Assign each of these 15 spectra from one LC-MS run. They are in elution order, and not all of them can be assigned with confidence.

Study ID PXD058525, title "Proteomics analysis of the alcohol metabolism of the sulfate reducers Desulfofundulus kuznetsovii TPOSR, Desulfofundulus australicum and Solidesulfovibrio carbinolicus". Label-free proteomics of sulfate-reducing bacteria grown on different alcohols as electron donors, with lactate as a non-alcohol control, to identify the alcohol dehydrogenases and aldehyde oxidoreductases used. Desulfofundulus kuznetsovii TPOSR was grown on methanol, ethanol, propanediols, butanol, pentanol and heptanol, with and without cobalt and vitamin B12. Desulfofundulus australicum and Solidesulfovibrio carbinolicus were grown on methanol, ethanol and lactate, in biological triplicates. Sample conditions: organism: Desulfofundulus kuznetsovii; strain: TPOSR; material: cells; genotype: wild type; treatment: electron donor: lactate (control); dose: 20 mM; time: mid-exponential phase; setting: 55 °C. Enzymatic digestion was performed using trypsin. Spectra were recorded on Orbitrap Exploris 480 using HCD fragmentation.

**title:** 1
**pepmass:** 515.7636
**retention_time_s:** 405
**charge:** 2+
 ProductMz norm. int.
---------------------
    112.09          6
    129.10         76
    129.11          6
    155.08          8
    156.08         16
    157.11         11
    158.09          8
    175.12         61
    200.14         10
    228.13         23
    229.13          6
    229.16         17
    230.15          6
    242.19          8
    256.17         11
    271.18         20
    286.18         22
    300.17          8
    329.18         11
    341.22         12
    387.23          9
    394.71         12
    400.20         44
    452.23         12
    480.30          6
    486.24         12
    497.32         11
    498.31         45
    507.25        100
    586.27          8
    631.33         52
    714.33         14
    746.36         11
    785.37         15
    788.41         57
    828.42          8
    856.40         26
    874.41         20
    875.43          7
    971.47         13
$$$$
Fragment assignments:
immonium R-NH3	112.09
a(1)	129.11
y(1)-H2O	157.11
y(1)-NH3	158.09
y(1)	175.12
y(2)-NH3	229.13
y(3)-NH3	300.17
b(3)	400.20
p-NH3^2	507.25
b(4)	586.27
y(5)	631.33
b(5)	714.33
y(6)	746.36
b(6)	785.37
b(7)	856.40
y(7)	874.41
ID: RQDWQAAR (confidence 99%)

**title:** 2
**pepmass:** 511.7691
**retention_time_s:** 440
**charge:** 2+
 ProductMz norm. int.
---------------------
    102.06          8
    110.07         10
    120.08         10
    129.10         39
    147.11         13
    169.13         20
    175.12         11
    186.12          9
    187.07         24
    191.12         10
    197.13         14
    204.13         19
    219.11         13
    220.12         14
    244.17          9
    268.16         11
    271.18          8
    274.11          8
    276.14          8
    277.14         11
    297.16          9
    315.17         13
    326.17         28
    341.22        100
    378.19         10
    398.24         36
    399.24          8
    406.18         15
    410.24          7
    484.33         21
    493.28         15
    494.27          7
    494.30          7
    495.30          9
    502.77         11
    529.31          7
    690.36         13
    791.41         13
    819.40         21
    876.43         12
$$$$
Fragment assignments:
immonium E	102.06
immonium F	120.08
y(1)-H2O	129.10
y(1)	147.11
y(2)-H2O	186.12
y(2)	204.13
y(3)-H2O	315.17
p-H2O^2	502.77
b(6)	690.36
a(7)	791.41
b(7)	819.40
b(8)	876.43
ID: RIFGSEEGK (confidence 75%)

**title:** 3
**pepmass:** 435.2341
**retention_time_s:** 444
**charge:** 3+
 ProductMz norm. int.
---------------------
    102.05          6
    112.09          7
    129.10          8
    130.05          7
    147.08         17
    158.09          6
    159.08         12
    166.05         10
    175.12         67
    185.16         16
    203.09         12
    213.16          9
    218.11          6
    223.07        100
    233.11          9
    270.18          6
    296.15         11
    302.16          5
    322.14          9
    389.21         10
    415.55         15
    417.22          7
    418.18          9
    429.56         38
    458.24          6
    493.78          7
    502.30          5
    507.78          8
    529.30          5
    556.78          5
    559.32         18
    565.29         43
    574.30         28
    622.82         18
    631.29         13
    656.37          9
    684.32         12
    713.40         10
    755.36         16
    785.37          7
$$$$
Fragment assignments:
immonium R-NH3	112.09
y(1)-NH3	158.09
y(1)	175.12
LV-CO internal	185.16
LV internal	213.16
GLV internal	270.18
b(4)^2	296.15
y(3)	389.21
b(3)-NH3	418.18
p-NH3^3	429.56
b(8)^2	458.24
y(4)	502.30
b(9)^2	507.78
b(10)-NH3^2	556.78
y(5)	559.32
b(10)^2	565.29
y(10)^2	574.30
b(5)-NH3	631.29
y(6)	656.37
y(7)	713.40
b(7)-NH3	785.37
ID: RYDRGPGLVDR (confidence 99%)

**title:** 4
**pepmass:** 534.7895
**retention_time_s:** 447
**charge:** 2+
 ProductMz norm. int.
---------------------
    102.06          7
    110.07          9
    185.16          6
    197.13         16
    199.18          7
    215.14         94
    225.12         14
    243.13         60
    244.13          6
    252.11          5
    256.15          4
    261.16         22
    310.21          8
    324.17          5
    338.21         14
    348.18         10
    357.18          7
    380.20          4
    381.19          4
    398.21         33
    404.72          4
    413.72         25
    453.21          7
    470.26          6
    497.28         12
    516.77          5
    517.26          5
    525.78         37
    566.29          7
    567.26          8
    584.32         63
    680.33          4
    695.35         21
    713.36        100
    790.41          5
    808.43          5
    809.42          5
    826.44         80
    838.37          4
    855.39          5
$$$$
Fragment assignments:
a(1)	102.06
immonium H	110.07
a(2)	215.14
b(2)-H2O	225.12
b(2)	243.13
HN internal	252.11
y(2)	261.16
SVH internal	324.17
b(3)-H2O	338.21
y(6)-H2O^2	348.18
y(6)^2	357.18
y(3)-NH3	381.19
y(3)	398.21
b(7)^2	404.72
y(7)^2	413.72
ESVH internal	453.21
y(8)^2	470.26
y(4)	497.28
p-H2O^2	525.78
y(5)	584.32
y(6)-H2O	695.35
y(6)	713.36
b(7)-H2O	790.41
b(7)	808.43
y(7)-NH3	809.42
y(7)	826.44
ID: ELIESVHNK (confidence 99%)

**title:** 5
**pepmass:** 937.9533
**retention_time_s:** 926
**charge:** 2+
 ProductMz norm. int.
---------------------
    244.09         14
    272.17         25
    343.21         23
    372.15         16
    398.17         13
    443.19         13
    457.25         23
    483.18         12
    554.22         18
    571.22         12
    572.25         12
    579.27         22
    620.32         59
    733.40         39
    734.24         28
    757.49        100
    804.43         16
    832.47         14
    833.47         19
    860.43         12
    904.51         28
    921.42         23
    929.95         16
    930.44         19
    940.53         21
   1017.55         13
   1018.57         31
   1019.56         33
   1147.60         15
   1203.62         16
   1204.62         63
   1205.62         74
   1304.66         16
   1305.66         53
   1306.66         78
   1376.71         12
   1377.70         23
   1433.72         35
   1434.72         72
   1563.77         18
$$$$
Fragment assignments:
y(2)	272.17
y(3)	343.21
GANE internal	372.15
b(5)	443.19
y(4)	457.25
b(6)-NH3	483.18
b(7)-NH3	554.22
y(5)	620.32
y(6)	733.40
y(7)	832.47
y(9)	1017.55
y(11)	1203.62
y(12)	1304.66
ID: AGANEGATGENAVIYNAPR (confidence 99%)

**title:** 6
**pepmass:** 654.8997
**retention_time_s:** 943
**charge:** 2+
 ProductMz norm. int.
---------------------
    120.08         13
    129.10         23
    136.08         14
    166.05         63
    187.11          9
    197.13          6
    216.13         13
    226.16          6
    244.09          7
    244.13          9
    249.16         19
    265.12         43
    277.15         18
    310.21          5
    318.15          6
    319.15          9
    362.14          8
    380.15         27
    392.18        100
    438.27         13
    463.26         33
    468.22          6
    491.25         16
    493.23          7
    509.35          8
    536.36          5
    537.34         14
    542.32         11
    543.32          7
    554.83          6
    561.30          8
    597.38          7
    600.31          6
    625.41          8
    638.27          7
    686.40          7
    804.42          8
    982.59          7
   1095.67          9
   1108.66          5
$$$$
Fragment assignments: -
ID: no peptide assigned

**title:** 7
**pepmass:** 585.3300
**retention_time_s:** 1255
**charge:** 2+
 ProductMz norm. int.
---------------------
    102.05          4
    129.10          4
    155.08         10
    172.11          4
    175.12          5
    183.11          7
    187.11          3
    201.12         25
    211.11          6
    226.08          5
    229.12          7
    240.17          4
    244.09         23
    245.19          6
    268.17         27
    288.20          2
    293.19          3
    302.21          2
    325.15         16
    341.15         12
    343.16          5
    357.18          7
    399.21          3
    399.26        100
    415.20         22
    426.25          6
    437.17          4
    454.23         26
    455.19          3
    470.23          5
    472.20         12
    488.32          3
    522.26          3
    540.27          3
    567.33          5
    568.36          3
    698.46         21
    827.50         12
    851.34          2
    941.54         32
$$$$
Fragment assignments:
a(1)	102.05
y(1)	175.12
a(2)	201.12
b(2)-H2O	211.11
b(2)	229.12
y(2)	288.20
y(5)^2	293.19
b(3)-H2O	325.15
b(3)	343.16
NEI internal	357.18
NEIP internal	454.23
b(4)	472.20
y(4)	488.32
y(6)	698.46
y(7)	827.50
y(8)	941.54
ID: EVNEIPTVIR (confidence 98%)

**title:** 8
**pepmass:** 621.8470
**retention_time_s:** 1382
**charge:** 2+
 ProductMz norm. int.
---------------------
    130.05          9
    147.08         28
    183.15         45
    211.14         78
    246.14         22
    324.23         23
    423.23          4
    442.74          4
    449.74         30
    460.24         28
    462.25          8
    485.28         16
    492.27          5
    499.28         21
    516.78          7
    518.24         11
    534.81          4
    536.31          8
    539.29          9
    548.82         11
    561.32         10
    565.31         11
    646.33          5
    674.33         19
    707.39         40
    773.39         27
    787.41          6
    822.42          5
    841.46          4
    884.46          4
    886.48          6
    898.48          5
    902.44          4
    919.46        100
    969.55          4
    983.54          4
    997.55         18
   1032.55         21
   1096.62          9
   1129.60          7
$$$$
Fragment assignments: -
ID: unknown

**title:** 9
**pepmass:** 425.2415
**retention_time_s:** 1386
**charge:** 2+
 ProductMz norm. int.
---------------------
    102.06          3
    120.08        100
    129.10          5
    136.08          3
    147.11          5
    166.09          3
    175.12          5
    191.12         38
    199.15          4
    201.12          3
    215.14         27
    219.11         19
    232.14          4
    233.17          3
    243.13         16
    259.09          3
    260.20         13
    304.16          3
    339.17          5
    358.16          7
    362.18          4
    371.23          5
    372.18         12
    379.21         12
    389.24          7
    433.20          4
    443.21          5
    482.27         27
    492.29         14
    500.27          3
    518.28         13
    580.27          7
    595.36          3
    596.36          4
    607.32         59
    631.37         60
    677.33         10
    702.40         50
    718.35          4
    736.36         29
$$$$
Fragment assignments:
immonium E	102.06
immonium F	120.08
y(1)-H2O	129.10
y(1)	147.11
a(2)	191.12
LE-CO internal	215.14
b(2)	219.11
LE internal	243.13
EE internal	259.09
y(2)	260.20
y(3)-H2O	371.23
LEE internal	372.18
y(3)	389.24
ALEE internal	443.21
y(4)-H2O	500.27
y(4)	518.28
y(5)	631.37
y(6)	702.40
ID: FALEELK (confidence 98%)

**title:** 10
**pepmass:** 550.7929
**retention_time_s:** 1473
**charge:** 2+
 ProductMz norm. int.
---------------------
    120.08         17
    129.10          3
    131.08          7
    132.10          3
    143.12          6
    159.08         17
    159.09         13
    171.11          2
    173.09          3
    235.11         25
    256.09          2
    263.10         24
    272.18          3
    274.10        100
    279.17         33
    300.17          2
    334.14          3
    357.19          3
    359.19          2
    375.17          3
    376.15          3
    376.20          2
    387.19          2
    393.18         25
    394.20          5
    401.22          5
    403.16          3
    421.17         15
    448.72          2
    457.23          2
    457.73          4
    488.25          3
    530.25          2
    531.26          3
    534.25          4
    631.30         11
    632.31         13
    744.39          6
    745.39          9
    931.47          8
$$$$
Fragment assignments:
a(2)	143.12
immonium W	159.09
b(2)	171.11
b(3)	357.19
y(3)	401.22
y(4)	530.25
y(5)	631.30
y(6)	744.39
ID: GIWLTEPER (confidence 85%)

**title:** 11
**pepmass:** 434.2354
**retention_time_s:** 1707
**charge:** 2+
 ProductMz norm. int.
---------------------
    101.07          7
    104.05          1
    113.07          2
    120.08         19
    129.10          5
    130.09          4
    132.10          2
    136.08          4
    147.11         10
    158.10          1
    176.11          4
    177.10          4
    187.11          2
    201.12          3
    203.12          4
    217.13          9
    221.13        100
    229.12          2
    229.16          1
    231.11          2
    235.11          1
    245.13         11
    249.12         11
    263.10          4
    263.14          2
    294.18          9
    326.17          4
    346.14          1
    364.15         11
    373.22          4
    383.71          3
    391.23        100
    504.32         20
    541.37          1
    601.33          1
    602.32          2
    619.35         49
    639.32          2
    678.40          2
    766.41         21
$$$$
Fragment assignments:
immonium F	120.08
y(1)-H2O	129.10
y(1)-NH3	130.09
y(1)	147.11
DI-CO internal	201.12
PF-CO internal	217.13
a(2)	221.13
DI internal	229.12
b(2)-H2O	231.11
FD-CO internal	235.11
PF internal	245.13
b(2)	249.12
FD internal	263.10
y(2)	294.18
DIP internal	326.17
b(3)-H2O	346.14
b(3)	364.15
y(3)-H2O	373.22
y(6)^2	383.71
y(3)	391.23
y(4)	504.32
y(5)-H2O	601.33
y(5)-NH3	602.32
y(5)	619.35
y(6)	766.41
ID: TFDIPFK (confidence 98%)

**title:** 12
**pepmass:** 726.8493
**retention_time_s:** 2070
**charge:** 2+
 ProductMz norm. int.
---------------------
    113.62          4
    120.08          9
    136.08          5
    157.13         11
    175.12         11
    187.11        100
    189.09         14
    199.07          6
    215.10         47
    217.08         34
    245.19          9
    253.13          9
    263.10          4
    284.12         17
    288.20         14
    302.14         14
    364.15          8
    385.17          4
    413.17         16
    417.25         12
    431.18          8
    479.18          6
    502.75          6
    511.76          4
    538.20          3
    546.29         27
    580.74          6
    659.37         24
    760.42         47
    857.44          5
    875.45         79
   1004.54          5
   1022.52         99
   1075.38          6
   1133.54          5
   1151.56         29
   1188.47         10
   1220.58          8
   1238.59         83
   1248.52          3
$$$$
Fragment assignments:
immonium F	120.08
y(1)	175.12
a(2)	187.11
SE-CO internal	189.09
SE-H2O internal	199.07
b(2)	215.10
SE internal	217.08
FD internal	263.10
b(3)-H2O	284.12
y(2)	288.20
b(3)	302.14
SEF internal	364.15
b(4)-H2O	413.17
y(3)	417.25
b(4)	431.18
SEFD internal	479.18
y(8)-H2O^2	502.75
y(8)^2	511.76
y(4)	546.29
y(5)	659.37
y(6)	760.42
y(7)-H2O	857.44
y(7)	875.45
y(8)	1022.52
y(9)-H2O	1133.54
y(9)	1151.56
y(10)-H2O	1220.58
y(10)	1238.59
ID: DVSEFDTLEELR (confidence 99%)

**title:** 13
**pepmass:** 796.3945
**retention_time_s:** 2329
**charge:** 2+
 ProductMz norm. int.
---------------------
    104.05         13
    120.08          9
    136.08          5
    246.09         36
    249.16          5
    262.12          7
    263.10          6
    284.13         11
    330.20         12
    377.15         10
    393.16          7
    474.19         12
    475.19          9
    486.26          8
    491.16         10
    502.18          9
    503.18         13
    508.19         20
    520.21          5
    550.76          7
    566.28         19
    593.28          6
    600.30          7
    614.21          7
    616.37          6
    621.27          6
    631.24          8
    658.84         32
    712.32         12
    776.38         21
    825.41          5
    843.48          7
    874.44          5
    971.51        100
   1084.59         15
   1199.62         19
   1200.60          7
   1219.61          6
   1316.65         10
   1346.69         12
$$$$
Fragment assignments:
immonium M	104.05
immonium F	120.08
b(2)	246.09
NF internal	262.12
FD internal	263.10
NFD internal	377.15
b(3)	393.16
y(8)^2	486.26
b(4)-NH3	491.16
b(4)	508.19
a(5)	593.28
y(5)	616.37
b(5)	621.27
PEELQD internal	712.32
y(8)	971.51
y(9)	1084.59
y(10)	1199.62
y(11)	1346.69
ID: MNFDLPEELQDIK (confidence 90%)

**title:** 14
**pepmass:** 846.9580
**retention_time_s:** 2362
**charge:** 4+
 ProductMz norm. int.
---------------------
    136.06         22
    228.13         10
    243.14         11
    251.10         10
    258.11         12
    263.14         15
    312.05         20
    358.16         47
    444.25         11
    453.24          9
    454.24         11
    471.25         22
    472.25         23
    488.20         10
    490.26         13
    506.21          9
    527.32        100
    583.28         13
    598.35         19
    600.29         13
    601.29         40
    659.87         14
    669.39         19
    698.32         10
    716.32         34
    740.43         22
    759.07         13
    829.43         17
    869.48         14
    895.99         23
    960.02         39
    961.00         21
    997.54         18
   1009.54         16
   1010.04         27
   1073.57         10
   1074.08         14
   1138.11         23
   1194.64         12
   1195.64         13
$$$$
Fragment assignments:
VQ internal	228.13
EI internal	243.14
QE internal	258.11
y(10)-H2O^2	490.26
y(5)	527.32
y(6)	598.35
b(11)^2	659.87
y(7)	669.39
y(8)	740.43
b(19)^3	759.07
y(9)	869.48
b(15)^2	895.99
b(16)^2	960.02
y(10)	997.54
b(17)^2	1009.54
b(17)^2 13C	1010.04
b(18)^2	1073.57
b(18)^2 13C	1074.08
b(19)^2	1138.11
b(20)^2	1194.64
ID: M(ox)RKFKVLVNGEPFEVQVQEIQEAAAPPSVK (confidence 90%)

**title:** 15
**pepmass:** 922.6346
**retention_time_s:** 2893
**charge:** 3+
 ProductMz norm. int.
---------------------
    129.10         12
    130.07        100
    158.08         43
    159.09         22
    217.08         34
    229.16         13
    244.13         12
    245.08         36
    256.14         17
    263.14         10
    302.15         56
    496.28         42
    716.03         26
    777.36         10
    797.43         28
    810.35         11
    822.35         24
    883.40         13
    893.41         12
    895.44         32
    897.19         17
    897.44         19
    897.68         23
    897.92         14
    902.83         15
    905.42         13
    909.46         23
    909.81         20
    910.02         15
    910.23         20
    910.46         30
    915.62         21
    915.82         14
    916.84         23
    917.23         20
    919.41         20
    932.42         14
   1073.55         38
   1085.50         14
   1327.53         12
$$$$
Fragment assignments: -
ID: unidentified